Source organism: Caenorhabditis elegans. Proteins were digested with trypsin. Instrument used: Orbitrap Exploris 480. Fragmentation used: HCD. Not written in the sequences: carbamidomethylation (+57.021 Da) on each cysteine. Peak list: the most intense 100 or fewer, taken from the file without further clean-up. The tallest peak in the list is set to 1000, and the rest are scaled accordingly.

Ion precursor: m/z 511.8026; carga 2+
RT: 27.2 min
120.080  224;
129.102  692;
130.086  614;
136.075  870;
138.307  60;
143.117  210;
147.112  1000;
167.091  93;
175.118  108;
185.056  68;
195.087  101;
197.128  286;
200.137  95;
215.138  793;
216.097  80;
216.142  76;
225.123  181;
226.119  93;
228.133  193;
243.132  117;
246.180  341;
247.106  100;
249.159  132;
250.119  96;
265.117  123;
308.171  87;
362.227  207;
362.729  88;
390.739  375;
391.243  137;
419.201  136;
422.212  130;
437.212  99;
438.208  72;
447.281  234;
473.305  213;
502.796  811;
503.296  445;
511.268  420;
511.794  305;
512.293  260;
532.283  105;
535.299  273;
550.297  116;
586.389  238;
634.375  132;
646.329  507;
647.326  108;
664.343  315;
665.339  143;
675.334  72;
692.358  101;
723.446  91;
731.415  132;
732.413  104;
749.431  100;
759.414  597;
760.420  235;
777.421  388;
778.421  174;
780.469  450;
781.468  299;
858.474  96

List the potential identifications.
* ELGHINIVK - firm, 99%

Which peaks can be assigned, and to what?
147.11 -> y1; 502.80 -> parent-H2O++; 215.14 -> a2; 129.10 -> y1-H2O; 130.09 -> y1-NH3; 759.41 -> b7-H2O; 646.33 -> b6-H2O; 780.47 -> y7; 503.30 -> parent-H2O++ M+1; 777.42 -> b7; 390.74 -> y7++; 246.18 -> y2; 664.34 -> b6; 781.47 -> y7 M+1; 586.39 -> y5; 760.42 -> b7-H2O M+1; 447.28 -> y8++; 473.31 -> y4; 362.23 -> y6++; 228.13 -> internal-IN; 225.12 -> b2-H2O; 778.42 -> b7 M+1; 391.24 -> y7++ M+1; 419.20 -> b4-H2O; 422.21 -> internal-GHIN; 243.13 -> b2; 550.30 -> b5; 647.33 -> b6-H2O M+1; 532.28 -> b5-H2O; 195.09 -> internal-GH; 749.43 -> a7; 437.21 -> b4; 858.47 -> b8-H2O; 200.14 -> internal-IN-CO; 167.09 -> internal-GH-CO; 723.45 -> y6; 362.73 -> y6++ M+1; 308.17 -> internal-LGH; 216.14 -> a2 M+1

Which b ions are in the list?
b2, b4, b5, b6 and b7.

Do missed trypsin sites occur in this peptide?
Zero.

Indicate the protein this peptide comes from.
Serine/threonine-protein kinase plk-1 (plk-1, P34331), residues 92 to 100.